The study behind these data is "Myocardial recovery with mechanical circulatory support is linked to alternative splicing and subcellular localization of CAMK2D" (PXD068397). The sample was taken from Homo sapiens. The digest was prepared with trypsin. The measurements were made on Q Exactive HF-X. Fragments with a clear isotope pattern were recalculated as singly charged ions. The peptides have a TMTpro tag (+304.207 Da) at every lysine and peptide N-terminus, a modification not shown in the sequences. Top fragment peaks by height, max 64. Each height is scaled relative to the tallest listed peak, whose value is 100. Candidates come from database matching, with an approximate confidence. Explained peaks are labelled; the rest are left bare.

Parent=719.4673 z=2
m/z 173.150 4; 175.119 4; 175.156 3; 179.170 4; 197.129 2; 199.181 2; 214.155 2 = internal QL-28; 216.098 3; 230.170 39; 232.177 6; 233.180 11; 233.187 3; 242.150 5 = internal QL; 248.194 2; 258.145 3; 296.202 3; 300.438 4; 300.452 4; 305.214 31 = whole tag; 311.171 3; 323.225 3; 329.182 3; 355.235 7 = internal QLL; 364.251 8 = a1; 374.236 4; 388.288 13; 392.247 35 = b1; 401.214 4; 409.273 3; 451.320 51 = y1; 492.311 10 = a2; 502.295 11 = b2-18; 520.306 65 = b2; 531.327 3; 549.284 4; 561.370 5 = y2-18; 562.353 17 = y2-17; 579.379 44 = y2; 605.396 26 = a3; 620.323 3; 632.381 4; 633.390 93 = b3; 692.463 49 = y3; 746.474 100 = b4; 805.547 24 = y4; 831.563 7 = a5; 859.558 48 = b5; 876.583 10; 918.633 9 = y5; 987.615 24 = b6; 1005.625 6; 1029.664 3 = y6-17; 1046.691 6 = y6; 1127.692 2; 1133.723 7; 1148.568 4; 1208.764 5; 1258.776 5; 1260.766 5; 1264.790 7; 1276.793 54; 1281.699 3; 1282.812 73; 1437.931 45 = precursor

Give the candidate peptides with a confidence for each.
SQLLLQK
ID confidence: 90%
Also possible: SQLILQK [10%]
These differ only by I and L, which have the same mass.

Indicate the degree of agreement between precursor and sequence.
That is an error of -0.8 ppm, since the calculated m/z is 719.4679.

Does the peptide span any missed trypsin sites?
None present.

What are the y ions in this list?
y1, y2, y3, y4, y5 and y6.

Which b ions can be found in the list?
b1, b2, b3, b4, b5 and b6.